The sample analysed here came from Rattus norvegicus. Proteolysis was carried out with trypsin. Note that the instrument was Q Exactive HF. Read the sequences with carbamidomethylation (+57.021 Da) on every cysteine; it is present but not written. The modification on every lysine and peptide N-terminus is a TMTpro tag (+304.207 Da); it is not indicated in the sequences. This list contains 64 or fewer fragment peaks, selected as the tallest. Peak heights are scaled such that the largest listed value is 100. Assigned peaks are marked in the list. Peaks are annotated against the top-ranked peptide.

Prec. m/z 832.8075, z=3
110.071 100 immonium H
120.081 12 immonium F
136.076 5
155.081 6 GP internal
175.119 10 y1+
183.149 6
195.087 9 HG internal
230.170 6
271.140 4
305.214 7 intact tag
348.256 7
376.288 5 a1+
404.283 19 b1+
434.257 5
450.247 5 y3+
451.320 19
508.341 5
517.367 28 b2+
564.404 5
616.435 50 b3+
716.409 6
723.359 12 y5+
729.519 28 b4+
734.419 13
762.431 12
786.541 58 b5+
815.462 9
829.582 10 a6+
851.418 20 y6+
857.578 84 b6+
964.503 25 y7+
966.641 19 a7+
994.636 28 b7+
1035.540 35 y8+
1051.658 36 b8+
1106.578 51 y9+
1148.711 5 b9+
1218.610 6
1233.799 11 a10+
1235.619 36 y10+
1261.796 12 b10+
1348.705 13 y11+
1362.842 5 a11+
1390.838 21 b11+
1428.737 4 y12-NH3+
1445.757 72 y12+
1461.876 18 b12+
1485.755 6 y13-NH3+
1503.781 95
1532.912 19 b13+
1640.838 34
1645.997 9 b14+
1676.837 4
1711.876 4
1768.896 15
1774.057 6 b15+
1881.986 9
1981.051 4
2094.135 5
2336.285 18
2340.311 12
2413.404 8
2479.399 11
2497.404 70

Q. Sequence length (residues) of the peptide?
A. The peptide has 20 residues.

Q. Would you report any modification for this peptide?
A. Negative.

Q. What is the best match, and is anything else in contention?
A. VLVIGAHGPLEAALQCLFQR
Confidence in the match: 0.99

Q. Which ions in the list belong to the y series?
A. y1, y3, y5, y6, y7, y8, y9, y10, y11 and y12.

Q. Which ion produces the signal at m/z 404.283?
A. m/z 404.283 is b1+: the first residue (V), charge 1+.